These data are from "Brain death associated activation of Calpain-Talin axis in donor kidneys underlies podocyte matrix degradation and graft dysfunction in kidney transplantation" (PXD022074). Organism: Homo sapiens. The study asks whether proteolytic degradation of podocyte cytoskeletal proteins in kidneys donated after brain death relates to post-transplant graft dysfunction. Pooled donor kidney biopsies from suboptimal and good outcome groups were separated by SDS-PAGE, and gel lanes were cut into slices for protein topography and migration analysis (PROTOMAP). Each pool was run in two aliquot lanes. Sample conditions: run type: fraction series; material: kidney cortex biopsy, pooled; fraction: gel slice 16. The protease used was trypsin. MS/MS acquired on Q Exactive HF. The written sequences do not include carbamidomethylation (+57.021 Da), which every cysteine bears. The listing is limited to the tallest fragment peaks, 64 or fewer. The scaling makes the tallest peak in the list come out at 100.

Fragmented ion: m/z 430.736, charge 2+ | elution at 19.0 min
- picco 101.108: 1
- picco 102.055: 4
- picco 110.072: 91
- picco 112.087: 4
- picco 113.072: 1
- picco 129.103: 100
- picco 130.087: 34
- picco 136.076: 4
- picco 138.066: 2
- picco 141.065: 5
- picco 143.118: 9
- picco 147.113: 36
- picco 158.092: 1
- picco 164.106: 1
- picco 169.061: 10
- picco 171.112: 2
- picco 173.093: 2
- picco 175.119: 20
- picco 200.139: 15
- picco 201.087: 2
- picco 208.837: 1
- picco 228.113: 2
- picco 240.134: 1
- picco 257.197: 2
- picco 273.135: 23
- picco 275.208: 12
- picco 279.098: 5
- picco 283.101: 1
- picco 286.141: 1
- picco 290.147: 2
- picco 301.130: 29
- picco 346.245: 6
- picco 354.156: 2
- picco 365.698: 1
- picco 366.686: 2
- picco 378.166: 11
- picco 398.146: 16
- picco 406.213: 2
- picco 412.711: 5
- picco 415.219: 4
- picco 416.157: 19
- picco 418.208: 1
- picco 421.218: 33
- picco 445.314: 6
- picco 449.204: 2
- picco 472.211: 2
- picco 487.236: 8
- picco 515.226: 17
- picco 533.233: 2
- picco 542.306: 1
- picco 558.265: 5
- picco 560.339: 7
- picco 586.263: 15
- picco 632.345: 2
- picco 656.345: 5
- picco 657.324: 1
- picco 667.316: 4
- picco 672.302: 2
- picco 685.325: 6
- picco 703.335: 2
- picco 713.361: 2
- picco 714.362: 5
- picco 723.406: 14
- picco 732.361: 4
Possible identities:
* HYDVAKK	secure, 99%
Elemental formula: C39H61N11O11; Theoretical neutral mass: 859.4552 Da; Intensity explained: 76%; Bond coverage: 6 of 6; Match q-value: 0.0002; Source protein: PDZ domain-containing protein GIPC2 (GIPC2, Q8TF65); Observed mass: 859.457 Da; Residues whose order the peaks leave open: none
Peak assignments:
101.108,immonium K
110.072,immonium H
129.103,y1-18
130.087,y1-17
136.076,immonium Y
143.118,internal VA-28
147.113,y1
171.112,internal VA
200.139,internal AK
257.197,y2-18
273.135,a2
275.208,y2
279.098,internal YD
286.141,internal DVA
301.130,b2
346.245,y3
378.166,internal YDV
398.146,b3-18
416.157,b3
445.314,y4
449.204,internal YDVA
515.226,b4
558.265,a5
560.339,y5
586.263,b5
714.362,b6
723.406,y6